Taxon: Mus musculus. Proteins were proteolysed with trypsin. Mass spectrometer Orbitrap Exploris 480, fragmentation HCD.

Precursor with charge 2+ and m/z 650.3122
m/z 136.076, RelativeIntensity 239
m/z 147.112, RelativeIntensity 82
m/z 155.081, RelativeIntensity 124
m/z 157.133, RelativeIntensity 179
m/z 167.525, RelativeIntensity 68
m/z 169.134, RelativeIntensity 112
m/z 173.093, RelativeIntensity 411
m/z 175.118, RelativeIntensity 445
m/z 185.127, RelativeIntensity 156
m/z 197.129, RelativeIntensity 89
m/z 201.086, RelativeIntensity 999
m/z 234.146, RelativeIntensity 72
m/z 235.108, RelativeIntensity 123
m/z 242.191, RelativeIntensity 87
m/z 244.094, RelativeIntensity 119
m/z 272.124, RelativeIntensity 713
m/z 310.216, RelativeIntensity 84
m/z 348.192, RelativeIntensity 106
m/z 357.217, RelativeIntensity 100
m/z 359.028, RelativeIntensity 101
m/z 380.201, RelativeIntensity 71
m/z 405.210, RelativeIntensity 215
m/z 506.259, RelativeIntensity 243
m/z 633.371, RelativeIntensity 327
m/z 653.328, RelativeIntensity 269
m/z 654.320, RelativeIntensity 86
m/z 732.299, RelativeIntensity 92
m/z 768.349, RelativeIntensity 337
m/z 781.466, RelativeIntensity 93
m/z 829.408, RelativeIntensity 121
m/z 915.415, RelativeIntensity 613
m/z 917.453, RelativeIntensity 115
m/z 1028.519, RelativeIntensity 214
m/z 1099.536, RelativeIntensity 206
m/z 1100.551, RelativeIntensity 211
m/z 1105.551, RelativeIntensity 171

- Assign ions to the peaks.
  - 147.11: y1 +K
- 234.15: y2 +S
- 348.19: y3 +N
- 405.21: y4 +G
- 506.26: y5 +T
- 653.33: y6 +F
- 768.35: y7 +D
- 915.42: y8 +F
- 1028.52: y9 +L
- 1099.54: y10 +A
- 201.09: b2 +AE
- 272.12: b3 +A
- 173.09: a2
- 157.13: int. AL-CO
- 185.13: int. AL

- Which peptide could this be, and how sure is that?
  AEALFDFTGNSK
Estimated probability: 99%

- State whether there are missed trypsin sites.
  No site was missed.

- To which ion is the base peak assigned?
  At m/z 201.086 the ion is b2, which denotes the first 2 residues (AE), charge 1+.

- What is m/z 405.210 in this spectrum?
  mz=405.210; ion=y4; description=the last 4 residues (GNSK), charge 1+

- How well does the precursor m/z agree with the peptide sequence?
  Calc. m/z 650.3144, error -3.4 ppm.